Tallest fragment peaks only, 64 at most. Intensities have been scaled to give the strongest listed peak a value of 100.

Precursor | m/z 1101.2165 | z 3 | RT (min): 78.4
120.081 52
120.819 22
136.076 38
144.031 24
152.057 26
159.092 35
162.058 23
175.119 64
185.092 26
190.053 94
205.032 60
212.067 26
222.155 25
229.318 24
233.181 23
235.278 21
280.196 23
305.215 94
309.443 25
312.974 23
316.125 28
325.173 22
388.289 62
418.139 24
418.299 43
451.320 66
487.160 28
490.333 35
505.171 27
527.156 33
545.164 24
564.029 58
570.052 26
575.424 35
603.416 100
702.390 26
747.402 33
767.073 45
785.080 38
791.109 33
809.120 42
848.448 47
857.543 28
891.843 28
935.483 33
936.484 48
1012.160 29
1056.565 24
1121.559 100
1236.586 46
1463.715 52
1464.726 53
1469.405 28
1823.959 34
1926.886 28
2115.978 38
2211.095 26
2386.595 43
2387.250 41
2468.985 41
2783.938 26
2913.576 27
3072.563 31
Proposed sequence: [Acetyl]-M[Oxidation]NNSGADEIGK[TMTpro]LFVGGLDWSTTQETLR, probability 90%
Modifications: acetylation on the N-terminus, oxidation on M1 and a TMTpro tag on K11; Chemical formula: C136[13C]7H226N36[15N]2O49S; Theoretical neutral mass: 3300.6257 Da; Error: +0.6 ppm; From protein: DAZ-associated protein 1 (DAZAP1, Q96EP5); Measured neutral mass: 3300.628 Da; Order not shown by the fragments: G5-V14, G15-L17, T22-L26
Peak identities:
120.081 52 imm F
120.819 22 ?
136.076 38 ?
144.031 24 ?
152.057 26 ?
159.092 35 imm W
162.058 23 a1
175.119 64 y1
185.092 26 ?
190.053 94 b1
205.032 60 ?
212.067 26 ?
222.155 25 ?
229.318 24 ?
233.181 23 ?
235.278 21 ?
280.196 23 ?
305.215 94 whole tag
309.443 25 ?
312.974 23 ?
316.125 28 internal NNS
325.173 22 ?
388.289 62 ?
418.139 24 b3
418.299 43 ?
451.320 66 ?
487.160 28 b4-H2O
490.333 35 ?
505.171 27 b4
527.156 33 ?
545.164 24 b5-NH3
564.029 58 ?
570.052 26 ?
575.424 35 ?
603.416 100 internal IGK[TMTpro]
702.390 26 ?
747.402 33 y6
767.073 45 ?
785.080 38 ?
791.109 33 ?
809.120 42 ?
848.448 47 y7
857.543 28 ?
891.843 28 ?
935.483 33 y8
936.484 48 ?
1012.160 29 ?
1056.565 24 ?
1121.559 100 y9
1236.586 46 y10
1463.715 52 y13
1464.726 53 y13 13C
1469.405 28 ?
1823.959 34 ?
1926.886 28 ?
2115.978 38 ?
2211.095 26 ?
2386.595 43 ?
2387.250 41 ?
2468.985 41 ?
2783.938 26 ?
2913.576 27 ?
3072.563 31 ?

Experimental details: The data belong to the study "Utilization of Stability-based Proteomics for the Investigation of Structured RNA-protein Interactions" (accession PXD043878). Sample: Homo sapiens. Conditions of this sample: strain: LNCaP; material: nuclear lysate. Protein digestion was performed with trypsin. Setup: Orbitrap Exploris 480, HCD.